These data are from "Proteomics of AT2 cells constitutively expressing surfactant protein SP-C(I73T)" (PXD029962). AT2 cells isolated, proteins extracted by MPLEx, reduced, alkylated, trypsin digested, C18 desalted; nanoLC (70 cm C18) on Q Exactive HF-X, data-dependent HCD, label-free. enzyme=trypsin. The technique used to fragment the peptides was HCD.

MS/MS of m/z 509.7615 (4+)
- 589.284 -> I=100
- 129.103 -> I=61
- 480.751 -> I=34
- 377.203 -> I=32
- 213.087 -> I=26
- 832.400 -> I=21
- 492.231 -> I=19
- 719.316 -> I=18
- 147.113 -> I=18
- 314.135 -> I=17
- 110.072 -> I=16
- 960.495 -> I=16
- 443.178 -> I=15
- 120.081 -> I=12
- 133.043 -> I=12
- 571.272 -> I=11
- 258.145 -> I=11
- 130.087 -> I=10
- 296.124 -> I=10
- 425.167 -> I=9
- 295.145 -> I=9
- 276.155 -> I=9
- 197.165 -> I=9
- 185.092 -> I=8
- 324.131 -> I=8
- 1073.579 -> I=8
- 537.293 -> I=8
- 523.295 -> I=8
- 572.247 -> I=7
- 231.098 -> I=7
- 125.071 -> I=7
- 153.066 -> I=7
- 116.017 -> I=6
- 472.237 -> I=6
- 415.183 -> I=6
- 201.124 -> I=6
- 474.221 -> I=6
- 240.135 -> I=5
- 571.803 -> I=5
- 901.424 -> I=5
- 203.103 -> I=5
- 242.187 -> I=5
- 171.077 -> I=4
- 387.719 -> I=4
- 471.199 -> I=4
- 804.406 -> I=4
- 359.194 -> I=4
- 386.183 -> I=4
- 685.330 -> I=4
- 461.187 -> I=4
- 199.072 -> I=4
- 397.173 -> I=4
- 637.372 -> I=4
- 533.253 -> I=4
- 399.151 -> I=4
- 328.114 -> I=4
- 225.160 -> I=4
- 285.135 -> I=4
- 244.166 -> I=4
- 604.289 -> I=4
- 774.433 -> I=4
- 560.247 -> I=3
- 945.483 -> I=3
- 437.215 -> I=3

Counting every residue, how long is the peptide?
17 residues.

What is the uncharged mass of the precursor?
2035.017 Da, found by subtracting 1.00728 from the m/z and multiplying the difference by 4.

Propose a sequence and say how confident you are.
KLFTFHADIC(cam)TLPDTEK
ID confidence: 0.99

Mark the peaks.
{"110.072": "H immonium", "120.081": "F immonium", "129.103": "y1-18", "130.087": "y1-17", "133.043": "C(cam) immonium", "147.113": "y1", "185.092": "int(PD-28)", "203.103": "int(TE-28)", "213.087": "int(PD)", "225.160": "b2-17", "231.098": "int(TE)", "242.187": "b2", "258.145": "y2-18", "276.155": "y2", "285.135": "int(FH)", "295.145": "y5^2", "296.124": "int(PDT-18)", "314.135": "int(PDT)", "324.131": "int(HAD)", "359.194": "y3-18", "377.203": "y3", "386.183": "int(TFH)", "387.719": "b6^2", "437.215": "int(HADI)", "443.178": "int(PDTE)", "471.199": "int(FHAD)", "472.237": "b8-17^2", "474.221": "y4-18", "480.751": "b8^2", "492.231": "y4", "533.253": "int(FTFH)", "537.293": "b9^2", "571.272": "y5-18", "589.284": "y5", "637.372": "b5", "774.433": "b6", "960.495": "b8", "1073.579": "b9"}